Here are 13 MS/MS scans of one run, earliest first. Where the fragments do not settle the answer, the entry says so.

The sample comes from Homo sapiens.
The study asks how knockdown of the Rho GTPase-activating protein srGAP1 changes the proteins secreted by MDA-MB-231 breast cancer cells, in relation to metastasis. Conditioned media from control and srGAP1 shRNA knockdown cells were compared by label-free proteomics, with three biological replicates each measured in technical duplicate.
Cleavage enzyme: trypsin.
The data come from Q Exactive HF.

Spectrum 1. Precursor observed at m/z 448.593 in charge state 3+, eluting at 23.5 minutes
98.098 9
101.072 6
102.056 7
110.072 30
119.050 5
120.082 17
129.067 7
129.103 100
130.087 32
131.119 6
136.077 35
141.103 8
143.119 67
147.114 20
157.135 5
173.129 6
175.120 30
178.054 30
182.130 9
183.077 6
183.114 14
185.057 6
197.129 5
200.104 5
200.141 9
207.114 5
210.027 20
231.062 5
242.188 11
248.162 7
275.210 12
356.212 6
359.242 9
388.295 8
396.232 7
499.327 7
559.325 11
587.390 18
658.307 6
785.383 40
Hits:
#1 LKD[Carbamidomethyl]DEVAQLKK: very low
#2 LKDDE[Carbamidomethyl]VAQLKK: very low
#3 LKDD[Carbamidomethyl]EVAQLKK: very low
#4 [Carbamidomethyl]-LKDDEVAQLKK: very low
Marked peaks, taking the likeliest candidate: 101.072 = immonium Q, 102.056 = immonium E, 129.103 = y1-18, 130.087 = y1-17, 147.114 = y1, 242.188 = b2, 275.210 = y2, 388.295 = y3, 499.327 = y4-17, 587.390 = y5, 658.307 = b5

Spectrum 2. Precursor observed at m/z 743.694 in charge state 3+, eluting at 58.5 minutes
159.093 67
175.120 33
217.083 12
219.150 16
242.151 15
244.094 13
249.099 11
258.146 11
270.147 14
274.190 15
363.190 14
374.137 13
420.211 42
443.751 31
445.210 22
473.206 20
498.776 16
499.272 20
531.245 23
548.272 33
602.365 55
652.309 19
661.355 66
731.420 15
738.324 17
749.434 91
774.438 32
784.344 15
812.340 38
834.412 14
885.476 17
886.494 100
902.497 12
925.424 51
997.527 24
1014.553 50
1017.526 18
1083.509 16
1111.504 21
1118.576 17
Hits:
#1 [Formyl]-LQSGTHC[Carbamidomethyl]LWTDQLLQGSEK: fairly high
Marked peaks: 159.093 = immonium W, 217.083 = internal-TD, 242.151 = a2, 244.094 = internal-DQ, 258.146 = y2-18, 270.147 = b2, 363.190 = y3, 420.211 = y4, 531.245 = y5-17, 548.272 = y5, 652.309 = b6, 661.355 = y6, 774.438 = y7, 784.344 = a7, 812.340 = b7, 885.476 = y8-17, 902.497 = y8, 925.424 = b8, 1017.526 = y9, 1083.509 = a9, 1111.504 = b9, 1118.576 = y10

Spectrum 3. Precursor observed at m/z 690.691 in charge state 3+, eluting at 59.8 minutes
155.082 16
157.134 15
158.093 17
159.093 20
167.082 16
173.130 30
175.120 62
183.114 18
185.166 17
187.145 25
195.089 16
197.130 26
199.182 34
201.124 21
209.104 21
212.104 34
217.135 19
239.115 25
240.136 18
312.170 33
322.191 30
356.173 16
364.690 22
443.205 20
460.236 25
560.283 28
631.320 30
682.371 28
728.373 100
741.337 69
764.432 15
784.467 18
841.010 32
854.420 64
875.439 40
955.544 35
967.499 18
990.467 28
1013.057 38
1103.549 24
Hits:
#1 AHFSPSNIILDFPAAGS[Formyl]AAR: medium
Marked peaks: 158.093 = y1-17, 175.120 = y1, 209.104 = b2, 240.136 = internal-PAA, 356.173 = b3, 364.690 = y8(2+), 443.205 = b4, 560.283 = y6, 631.320 = y7, 728.373 = y8, 741.337 = b7, 854.420 = b8, 875.439 = y9, 967.499 = b9, 990.467 = y10, 1103.549 = y11

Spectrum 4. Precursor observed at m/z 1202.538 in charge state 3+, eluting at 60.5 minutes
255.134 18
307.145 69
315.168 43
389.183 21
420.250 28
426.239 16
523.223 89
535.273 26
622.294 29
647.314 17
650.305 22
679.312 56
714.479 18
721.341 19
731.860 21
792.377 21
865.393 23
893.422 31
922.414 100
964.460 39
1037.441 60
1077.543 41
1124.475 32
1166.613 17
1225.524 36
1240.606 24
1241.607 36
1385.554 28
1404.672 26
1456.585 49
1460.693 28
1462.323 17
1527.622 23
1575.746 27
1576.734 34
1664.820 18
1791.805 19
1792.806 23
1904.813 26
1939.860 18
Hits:
#1 GEGPIWLDNLHC[Carbamidomethyl]TGNEATLAAC[Carbamidomethyl]TSN[Deamidated]GWGVTDC[Carbamidomethyl]K: fairly high
Marked peaks: 307.145 = y2, 523.223 = y4, 622.294 = y5, 679.312 = y6, 865.393 = y7, 922.414 = y8, 964.460 = b9-18, 1037.441 = y9, 1077.543 = b10-18, 1124.475 = y10, 1225.524 = y11, 1385.554 = y12, 1456.585 = y13, 1527.622 = y14

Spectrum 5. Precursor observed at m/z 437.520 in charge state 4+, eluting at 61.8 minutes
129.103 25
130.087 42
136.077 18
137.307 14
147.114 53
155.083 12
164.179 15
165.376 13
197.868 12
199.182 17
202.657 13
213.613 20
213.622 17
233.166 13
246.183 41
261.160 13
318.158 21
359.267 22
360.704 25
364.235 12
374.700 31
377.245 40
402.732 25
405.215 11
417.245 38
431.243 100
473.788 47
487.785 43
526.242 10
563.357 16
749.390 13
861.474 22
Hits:
#1 ILHVFH[Carbamidomethyl]GLLPGFLVK: low
#2 [Carbamidomethyl]-ILHVFHGLLPGFLVK: very low
#3 ILH[Carbamidomethyl]VFHGLLPGFLVK: very low
Marked peaks, taking the likeliest candidate: 129.103 = y1-18, 130.087 = y1-17, 147.114 = y1, 155.083 = internal-PG, 199.182 = a2, 233.166 = internal-FL-28, 246.183 = y2, 261.160 = internal-FL, 359.267 = y3, 364.235 = b3, 402.732 = b6(2+), 431.243 = b7(2+), 487.785 = b8(2+), 563.357 = y5, 861.474 = b7

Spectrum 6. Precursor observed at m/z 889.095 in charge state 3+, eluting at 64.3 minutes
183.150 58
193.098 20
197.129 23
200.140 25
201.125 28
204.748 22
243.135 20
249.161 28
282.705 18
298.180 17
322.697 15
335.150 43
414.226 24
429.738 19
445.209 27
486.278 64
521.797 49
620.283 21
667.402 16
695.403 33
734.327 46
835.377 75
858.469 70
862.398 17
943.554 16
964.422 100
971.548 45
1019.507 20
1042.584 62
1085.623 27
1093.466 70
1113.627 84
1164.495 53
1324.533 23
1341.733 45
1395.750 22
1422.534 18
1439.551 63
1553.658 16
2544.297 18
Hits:
#1 AWRPALYLAALDC[Carbamidomethyl]AEETNS[Formyl]AVC[Carbamidomethyl]R: fairly high
Marked peaks: 335.150 = y2, 414.226 = b3, 429.738 = b7(2+), 486.278 = b8(2+), 521.797 = b9(2+), 620.283 = y5, 667.402 = a6, 695.403 = b6, 734.327 = y6, 835.377 = y7, 858.469 = b7, 943.554 = a8, 964.422 = y8, 971.548 = b8, 1042.584 = b9, 1085.623 = a10, 1093.466 = y9, 1113.627 = b10, 1164.495 = y10, 1324.533 = y11, 1341.733 = b12, 1422.534 = y12-17, 1439.551 = y12

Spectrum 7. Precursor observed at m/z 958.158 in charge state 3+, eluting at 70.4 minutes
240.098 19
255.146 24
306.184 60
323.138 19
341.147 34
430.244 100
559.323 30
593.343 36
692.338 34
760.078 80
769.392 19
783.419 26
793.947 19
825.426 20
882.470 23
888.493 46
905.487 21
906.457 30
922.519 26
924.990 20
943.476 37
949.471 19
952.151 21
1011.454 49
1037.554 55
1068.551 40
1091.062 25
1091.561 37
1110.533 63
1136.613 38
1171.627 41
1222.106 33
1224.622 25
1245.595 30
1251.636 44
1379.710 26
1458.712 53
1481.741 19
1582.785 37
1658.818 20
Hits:
#1 YTQSN[Deamidated]GRRPFGISALIVGFDFDGTPR: low
Marked peaks: 255.146 = y2-17, 430.244 = y4, 692.338 = y6, 825.426 = b15(2+), 952.151 = p-18(3+), 1011.454 = y9, 1091.062 = b20(2+), 1091.561 = b20(2+) isotope, 1110.533 = y10, 1222.106 = b22(2+)

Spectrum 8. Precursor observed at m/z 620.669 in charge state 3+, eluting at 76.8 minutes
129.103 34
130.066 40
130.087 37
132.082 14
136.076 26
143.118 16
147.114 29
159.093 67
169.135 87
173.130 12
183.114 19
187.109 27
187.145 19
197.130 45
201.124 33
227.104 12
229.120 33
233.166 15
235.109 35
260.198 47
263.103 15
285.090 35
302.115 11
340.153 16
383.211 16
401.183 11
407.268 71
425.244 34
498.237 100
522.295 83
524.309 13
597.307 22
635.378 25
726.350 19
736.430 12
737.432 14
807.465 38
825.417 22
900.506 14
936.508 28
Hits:
#1 LDVPVWDVEATLN[Deamidated]FLK: high
Marked peaks: 129.103 = y1-18, 130.087 = y1-17, 147.114 = y1, 159.093 = immonium W, 169.135 = internal-VP-28, 197.130 = internal-VP, 201.124 = a2, 229.120 = b2, 235.109 = internal-N[Deamidated]F-28, 260.198 = y2, 263.103 = internal-N[Deamidated]F, 302.115 = internal-WD, 383.211 = internal-PVW, 401.183 = internal-VWD, 407.268 = y3, 425.244 = b4, 498.237 = internal-PVWD, 522.295 = y4, 524.309 = b5, 597.307 = internal-PVWDV, 635.378 = y5, 726.350 = internal-PVWDVE, 736.430 = y6, 807.465 = y7, 825.417 = b7, 936.508 = y8

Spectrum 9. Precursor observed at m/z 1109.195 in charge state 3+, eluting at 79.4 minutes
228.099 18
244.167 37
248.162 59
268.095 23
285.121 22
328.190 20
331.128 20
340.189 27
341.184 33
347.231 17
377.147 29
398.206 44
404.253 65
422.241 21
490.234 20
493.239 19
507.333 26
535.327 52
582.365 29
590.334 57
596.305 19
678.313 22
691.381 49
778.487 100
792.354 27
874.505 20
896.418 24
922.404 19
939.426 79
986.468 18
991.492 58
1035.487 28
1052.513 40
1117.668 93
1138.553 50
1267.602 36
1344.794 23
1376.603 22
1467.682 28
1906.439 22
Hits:
#1 SGTIFD[Carbamidomethyl]NFLITNDEAYAEEFGNETWGVTK: very low
#2 [Carbamidomethyl]-SGTIFDNFLITNDEAYAEEFGNETWGVTK: very low
Marked peaks, taking the likeliest candidate: 228.099 = b3-18, 248.162 = y2, 331.128 = internal-TND, 341.184 = b4-18, 347.231 = y3, 404.253 = y4, 590.334 = y5, 678.313 = b6, 691.381 = y6, 792.354 = b7, 922.404 = b8-17, 939.426 = b8, 991.492 = y9, 1035.487 = b9-17, 1052.513 = b9, 1138.553 = y10, 1267.602 = y11, 1467.682 = y13

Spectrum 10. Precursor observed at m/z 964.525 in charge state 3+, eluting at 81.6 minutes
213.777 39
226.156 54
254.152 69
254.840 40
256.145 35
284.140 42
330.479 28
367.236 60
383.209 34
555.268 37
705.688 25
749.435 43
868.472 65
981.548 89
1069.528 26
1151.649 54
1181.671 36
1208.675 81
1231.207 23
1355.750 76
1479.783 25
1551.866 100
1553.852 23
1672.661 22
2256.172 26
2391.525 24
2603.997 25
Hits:
#1 [Carbamidomethyl]-VPIPWVSGTSASTPVFGGILSLINEHR: low
Marked peaks: 226.156 = a2, 254.152 = b2, 256.145 = internal-PW-28, 284.140 = internal-PW, 367.236 = b3, 383.209 = internal-PWV, 555.268 = y4, 749.435 = b6, 868.472 = y7, 981.548 = y8, 1151.649 = y10, 1208.675 = y11, 1355.750 = y12, 1551.866 = y14

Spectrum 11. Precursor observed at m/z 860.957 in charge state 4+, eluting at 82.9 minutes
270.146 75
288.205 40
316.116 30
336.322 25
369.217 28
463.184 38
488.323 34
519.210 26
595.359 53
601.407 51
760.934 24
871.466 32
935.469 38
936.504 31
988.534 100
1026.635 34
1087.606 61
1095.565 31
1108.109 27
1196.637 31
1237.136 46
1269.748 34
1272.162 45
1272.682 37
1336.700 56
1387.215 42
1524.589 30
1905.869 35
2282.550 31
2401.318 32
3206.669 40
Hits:
#1 TPAVEGLTEAEEEELRAELTK[Carbamidomethyl]VEEEIVTLR: very low
#2 TPAVEGLTEAEEEELRAE[Carbamidomethyl]LTKVEEEIVTLR: very low
#3 TPAVEGLTEAE[Carbamidomethyl]EEELRAELTKVEEEIVTLR: very low
#4 TPAVEGLTEAEE[Carbamidomethyl]EELRAELTKVEEEIVTLR: very low
Marked peaks, taking the likeliest candidate: 270.146 = b3, 288.205 = y2, 369.217 = b4, 488.323 = y4, 601.407 = y5, 988.534 = y8, 1087.606 = y9, 1272.162 = y21(2+), 1336.700 = y22(2+), 1387.215 = y23(2+)

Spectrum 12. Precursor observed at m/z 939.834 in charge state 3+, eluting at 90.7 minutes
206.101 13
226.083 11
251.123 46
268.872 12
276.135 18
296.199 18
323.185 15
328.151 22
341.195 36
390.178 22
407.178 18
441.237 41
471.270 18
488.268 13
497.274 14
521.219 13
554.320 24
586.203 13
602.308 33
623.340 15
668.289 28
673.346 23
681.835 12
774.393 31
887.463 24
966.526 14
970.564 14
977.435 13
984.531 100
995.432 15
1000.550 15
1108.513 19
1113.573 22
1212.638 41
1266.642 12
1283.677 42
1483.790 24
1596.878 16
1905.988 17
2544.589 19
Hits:
#1 MFQNFPTELLLSLAVEPLTANFH[Carbamidomethyl]K: medium
Marked peaks: 251.123 = a2, 276.135 = internal-FQ, 323.185 = y2-18, 328.151 = internal-PTE, 341.195 = y2, 390.178 = internal-FQN, 407.178 = b3, 441.237 = internal-PTEL, 488.268 = y3, 497.274 = internal-PLTAN, 521.219 = b4, 554.320 = internal-PTELL, 602.308 = y4, 668.289 = b5, 673.346 = y5, 774.393 = y6, 966.526 = y8-18, 984.531 = y8, 995.432 = b8, 1108.513 = b9, 1113.573 = y9, 1212.638 = y10, 1266.642 = y11-17, 1283.677 = y11, 1483.790 = y13, 1596.878 = y14

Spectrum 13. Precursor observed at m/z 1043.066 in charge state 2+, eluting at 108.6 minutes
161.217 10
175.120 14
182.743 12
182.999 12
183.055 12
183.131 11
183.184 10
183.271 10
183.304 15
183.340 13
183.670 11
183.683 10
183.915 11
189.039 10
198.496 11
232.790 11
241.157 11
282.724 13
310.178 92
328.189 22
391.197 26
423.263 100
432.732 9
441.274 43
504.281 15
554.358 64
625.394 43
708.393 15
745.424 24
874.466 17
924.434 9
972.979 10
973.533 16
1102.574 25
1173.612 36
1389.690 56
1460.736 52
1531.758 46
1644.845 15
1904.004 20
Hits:
#1 [Formyl]-IVSLLAASEAEVEQLLSER: fairly high
Marked peaks: 175.120 = y1, 241.157 = b2, 310.178 = b3-18, 328.189 = b3, 391.197 = y3, 423.263 = b4-18, 441.274 = b4, 504.281 = y4, 554.358 = b5, 625.394 = b6, 745.424 = y6, 874.466 = y7, 973.533 = y8, 1102.574 = y9, 1173.612 = y10, 1389.690 = y12, 1460.736 = y13, 1531.758 = y14, 1644.845 = y15